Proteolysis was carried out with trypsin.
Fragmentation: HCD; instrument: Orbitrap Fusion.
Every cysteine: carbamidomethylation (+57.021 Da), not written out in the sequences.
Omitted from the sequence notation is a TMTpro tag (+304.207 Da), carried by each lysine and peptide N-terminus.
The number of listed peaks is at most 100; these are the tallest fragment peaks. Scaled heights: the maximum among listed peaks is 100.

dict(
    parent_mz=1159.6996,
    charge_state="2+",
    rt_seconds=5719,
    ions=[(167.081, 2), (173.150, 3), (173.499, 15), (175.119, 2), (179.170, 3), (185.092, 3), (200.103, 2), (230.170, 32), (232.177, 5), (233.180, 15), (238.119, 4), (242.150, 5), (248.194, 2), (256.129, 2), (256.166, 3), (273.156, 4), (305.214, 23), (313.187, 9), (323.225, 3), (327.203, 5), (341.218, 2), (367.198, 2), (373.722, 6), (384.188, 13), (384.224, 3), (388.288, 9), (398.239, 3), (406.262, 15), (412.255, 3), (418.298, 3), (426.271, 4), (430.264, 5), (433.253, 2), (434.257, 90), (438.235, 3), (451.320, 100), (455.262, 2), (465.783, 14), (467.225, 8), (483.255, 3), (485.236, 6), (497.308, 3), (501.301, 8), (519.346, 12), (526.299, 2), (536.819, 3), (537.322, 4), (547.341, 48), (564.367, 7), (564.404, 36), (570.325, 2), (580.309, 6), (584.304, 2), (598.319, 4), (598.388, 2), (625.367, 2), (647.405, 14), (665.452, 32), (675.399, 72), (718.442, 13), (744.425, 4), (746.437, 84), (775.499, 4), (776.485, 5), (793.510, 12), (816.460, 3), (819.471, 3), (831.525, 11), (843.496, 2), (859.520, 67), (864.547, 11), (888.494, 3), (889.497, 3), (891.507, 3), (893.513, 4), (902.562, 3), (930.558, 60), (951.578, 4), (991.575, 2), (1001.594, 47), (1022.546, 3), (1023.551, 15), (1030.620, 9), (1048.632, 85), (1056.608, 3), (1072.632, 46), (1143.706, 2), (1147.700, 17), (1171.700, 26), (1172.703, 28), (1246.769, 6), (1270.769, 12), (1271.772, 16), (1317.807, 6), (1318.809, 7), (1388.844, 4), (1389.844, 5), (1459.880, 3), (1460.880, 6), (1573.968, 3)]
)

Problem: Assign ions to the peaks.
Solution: 451.320 = y1 +K, 564.404 = y2 +L, 665.452 = y3 +T, 793.510 = y4 +Q, 864.547 = y5 +A, 951.578 = y6 +S, 1048.632 = y7 +P, 1147.700 = y8 +V, 1246.769 = y9 +V, 1317.807 = y10 +A, 1388.844 = y11 +A, 1459.880 = y12 +A, 434.257 = b1 +E, 547.341 = b2 +L, 675.399 = b3 +Q, 746.437 = b4 +A, 859.520 = b5 +L, 930.558 = b6 +A, 1001.594 = b7 +A, 1072.632 = b8 +A, 1171.700 = b9 +V, 1270.769 = b10 +V, 775.499 = y4-H2O, 776.485 = y4-NH3, 1030.620 = y7-H2O, 406.262 = a1, 519.346 = a2, 647.405 = a3, 718.442 = a4, 831.525 = a5, 902.562 = a6, 1143.706 = a9, 167.081 = int. PS-H2O, 185.092 = int. PS, 200.103 = int. QA, 238.119 = int. PSA-H2O, 242.150 = int. LQ, 256.129 = int. PSA, 256.166 = int. ALA, 313.187 = int. LQA, 327.203 = int. ALAA, 341.218 = int. AAVV, 384.188 = int. PSAQ, 384.224 = int. QALA, 426.271 = int. LQAL, 485.236 = int. PSAQT, 598.319 = int. PSAQTL, 305.214 = whole tag, 1172.703 = b9+i, 1271.772 = b10+i, 1318.809 = y10+i, 1389.844 = y11+i, 1460.880 = y12+i

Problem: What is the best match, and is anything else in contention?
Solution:
1) ELQALAAAVVPSAQTLK - firm

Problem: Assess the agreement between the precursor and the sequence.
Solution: Referenced to the computed m/z of 1159.7006, the error is -0.9 ppm.

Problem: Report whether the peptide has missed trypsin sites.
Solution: Count: 0.

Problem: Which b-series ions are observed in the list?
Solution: b1, b2, b3, b4, b5, b6, b7, b8, b9 and b10.

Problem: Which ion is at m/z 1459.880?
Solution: Identity of m/z 1459.880: y12 - the last 12 residues (AAAVVPSAQTLK), charge 1+.